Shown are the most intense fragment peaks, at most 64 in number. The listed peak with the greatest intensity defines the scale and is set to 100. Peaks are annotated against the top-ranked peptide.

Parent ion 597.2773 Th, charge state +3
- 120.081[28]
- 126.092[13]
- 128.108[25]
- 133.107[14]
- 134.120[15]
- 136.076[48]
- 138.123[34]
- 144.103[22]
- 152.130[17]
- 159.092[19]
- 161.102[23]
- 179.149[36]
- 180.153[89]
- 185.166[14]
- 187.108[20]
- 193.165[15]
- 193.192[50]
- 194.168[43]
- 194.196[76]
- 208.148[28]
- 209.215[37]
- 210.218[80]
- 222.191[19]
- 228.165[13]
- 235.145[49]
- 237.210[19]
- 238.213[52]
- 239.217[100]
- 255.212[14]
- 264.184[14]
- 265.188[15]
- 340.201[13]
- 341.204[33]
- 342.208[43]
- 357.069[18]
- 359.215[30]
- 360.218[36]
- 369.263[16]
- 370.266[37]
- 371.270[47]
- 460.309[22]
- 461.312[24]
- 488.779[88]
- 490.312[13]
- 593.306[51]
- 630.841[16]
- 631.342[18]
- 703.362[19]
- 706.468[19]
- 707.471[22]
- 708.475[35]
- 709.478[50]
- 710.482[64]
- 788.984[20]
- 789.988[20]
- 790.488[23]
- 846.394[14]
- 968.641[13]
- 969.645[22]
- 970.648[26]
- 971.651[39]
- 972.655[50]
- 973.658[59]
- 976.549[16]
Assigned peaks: 593.306 = y5; 235.145 = a2; 120.081 = F immonium; 136.076 = Y immonium; 159.092 = W immonium
Matches:
- VYWEDGAQFTPPHDK [0.60]
Measured neutral mass: 1788.810 Da

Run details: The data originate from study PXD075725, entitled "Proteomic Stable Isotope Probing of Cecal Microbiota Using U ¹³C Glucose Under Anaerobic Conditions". Proteins extracted from anaerobic cultures, FASP trypsin digestion (30 kDa filters), desalted; 1 µg peptides on XSelect CSH C18 nanoLC, 90 min gradient, Orbitrap Fusion DDA, HCD MS2 at 30,000 resolution, 5 m/z isolation window. Sample conditions: organism: mouse cecal microbiota; treatment: 100% U-13C glucose labelling; medium: deoxygenated M9 medium with 0.3 g/L sodium thioglycolate; setting: anaerobic incubation. Digestion protease: trypsin. Acquisition details: instrument Orbitrap Fusion Lumos, fragmentation HCD.